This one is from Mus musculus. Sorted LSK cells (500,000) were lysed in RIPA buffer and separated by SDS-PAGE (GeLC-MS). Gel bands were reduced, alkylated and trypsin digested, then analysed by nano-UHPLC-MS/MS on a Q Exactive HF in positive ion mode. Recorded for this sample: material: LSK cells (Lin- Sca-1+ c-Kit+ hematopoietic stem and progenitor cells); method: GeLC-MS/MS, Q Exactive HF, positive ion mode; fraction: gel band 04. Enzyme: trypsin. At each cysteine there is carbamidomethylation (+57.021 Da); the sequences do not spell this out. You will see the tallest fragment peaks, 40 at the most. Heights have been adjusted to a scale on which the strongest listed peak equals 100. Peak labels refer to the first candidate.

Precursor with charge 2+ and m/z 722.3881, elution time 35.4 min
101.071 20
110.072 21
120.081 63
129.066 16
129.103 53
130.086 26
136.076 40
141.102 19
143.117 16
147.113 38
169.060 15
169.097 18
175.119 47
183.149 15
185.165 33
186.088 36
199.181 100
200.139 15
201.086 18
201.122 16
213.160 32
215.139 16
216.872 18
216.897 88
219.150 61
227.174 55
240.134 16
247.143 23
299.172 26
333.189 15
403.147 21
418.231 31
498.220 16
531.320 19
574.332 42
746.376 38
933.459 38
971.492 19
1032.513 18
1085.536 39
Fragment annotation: y1 147.113; y4 418.231; y5 531.320; y9 933.459; y10 1032.513; b2 227.174; y1-H2O 129.103; y1-NH3 130.086; a2 199.181; internal LGQ 299.172; internal SAED 403.147; imm. Q 101.071
Candidate: LLGQVSAEDLAAEK (prob. 90%)
Modifications: none
Precursor error: -0.0 ppm
Intensity explained: 35%
Bond coverage: 6 of 13
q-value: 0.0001
Protein's organism: Mus musculus
Observed mass: 1442.762 Da